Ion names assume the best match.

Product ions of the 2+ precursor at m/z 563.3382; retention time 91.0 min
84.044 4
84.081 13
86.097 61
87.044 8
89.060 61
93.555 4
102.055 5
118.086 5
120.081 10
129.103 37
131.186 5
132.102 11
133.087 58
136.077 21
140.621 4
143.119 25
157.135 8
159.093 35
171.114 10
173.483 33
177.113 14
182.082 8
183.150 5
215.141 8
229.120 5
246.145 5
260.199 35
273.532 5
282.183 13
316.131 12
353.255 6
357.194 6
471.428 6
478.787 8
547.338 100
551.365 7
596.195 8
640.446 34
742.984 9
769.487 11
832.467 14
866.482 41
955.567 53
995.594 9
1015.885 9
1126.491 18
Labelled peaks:
86.097: Imm-L/I
955.567: y8
866.482: b8
159.093: Imm-W
260.199: y2
640.446: y6
143.119: a2
84.081: Imm-K-17
282.183: int(PLA)
769.487: y7
132.102: y1
171.114: b2
357.194: b3
102.055: Imm-E
84.044: Imm-E-18
First choice: GIWEPLAVKL (very high, 98%)
Modified residues: none | Chemical formula: C55H88N12O13 | Calculated mass: 1124.6594 Da | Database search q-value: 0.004 | Species: Homo sapiens | Order taken from the database: G1-I2, P5-V8

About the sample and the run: Organism of origin: Homo sapiens. Conditions of this sample: run type: fraction series; strain: SK-N-MC expressing HLA-A*02:01; material: cells; health: Ewing sarcoma; treatment: untreated; extract: HLA class I peptides (bb7.2 immunoprecipitation); fraction: 10. Undigested sample; no protease applied. Instrument of acquisition: Orbitrap Fusion.